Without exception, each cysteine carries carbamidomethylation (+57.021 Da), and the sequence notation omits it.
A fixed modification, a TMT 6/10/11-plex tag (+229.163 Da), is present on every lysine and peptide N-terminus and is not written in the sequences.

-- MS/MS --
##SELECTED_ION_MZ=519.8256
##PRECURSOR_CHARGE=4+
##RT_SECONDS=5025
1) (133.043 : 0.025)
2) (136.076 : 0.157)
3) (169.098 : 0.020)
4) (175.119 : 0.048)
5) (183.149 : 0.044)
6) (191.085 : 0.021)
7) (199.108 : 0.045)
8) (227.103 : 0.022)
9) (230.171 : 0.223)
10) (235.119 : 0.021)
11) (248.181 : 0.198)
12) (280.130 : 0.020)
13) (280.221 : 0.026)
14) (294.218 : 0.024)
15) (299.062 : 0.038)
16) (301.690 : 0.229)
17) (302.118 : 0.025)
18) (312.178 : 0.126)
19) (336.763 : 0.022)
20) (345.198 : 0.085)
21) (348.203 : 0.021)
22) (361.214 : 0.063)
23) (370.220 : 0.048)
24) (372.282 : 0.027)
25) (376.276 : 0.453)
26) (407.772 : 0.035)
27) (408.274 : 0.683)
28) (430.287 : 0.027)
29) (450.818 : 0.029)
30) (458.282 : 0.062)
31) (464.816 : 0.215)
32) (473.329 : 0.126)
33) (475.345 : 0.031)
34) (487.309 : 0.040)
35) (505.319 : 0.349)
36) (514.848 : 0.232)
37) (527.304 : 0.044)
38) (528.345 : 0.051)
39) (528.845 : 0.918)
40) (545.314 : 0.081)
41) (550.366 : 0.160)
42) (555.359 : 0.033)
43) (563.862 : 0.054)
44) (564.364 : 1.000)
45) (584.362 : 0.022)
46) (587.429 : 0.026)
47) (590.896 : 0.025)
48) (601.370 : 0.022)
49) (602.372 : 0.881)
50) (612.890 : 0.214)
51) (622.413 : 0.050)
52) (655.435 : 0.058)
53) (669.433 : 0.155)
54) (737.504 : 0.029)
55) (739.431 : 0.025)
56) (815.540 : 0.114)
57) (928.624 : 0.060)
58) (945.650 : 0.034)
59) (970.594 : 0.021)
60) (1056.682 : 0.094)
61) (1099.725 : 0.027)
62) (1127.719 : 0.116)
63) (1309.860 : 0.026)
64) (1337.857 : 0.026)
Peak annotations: y1 376.276; y2 505.319; y3 602.372; y3^2 301.690; y4 739.431; y4^2 370.220; b1 587.429; b1^2 294.218; b3 815.540; b3^2 408.274; b4 928.624; b4^2 464.816; b5 1056.682; b5^2 528.845; b6 1127.719; b6^2 564.364; b7^2 612.890; b8 1337.857; b8^2 669.433; y2-18 487.309; y3-18 584.362; y4-18^2 361.214; b6-18^2 555.359; a6 1099.725; a8 1309.860; internal-AP 169.098; internal-PE-28 199.108; internal-PE 227.103; internal-HP 235.119; internal-PLH 348.203; tag ion 230.171
Proposed peptide: KLDIQAPLHPEK, probability 99%
Formula: C87[13C]12H165N20[15N]3O24
Theoretical neutral mass: 2075.2711 Da
Precursor mass error: +1.0 ppm
Intensity explained: 75%
Bonds covered: 10 of 11
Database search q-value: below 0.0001
Source protein: Mitochondrial disaggregase (Clpb, Q60649)
Protein positions: 661-672
Precursor neutral mass: 2075.273 Da
Residues whose order the peaks leave open: L2-D3

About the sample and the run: The biological material was derived from Mus musculus. Experimental condition: material: spinal cord, Triton X-100 insoluble fraction; extract: 0.5% Triton X-100 insoluble fraction. Digested with trypsin. Recorded on Orbitrap Fusion Lumos.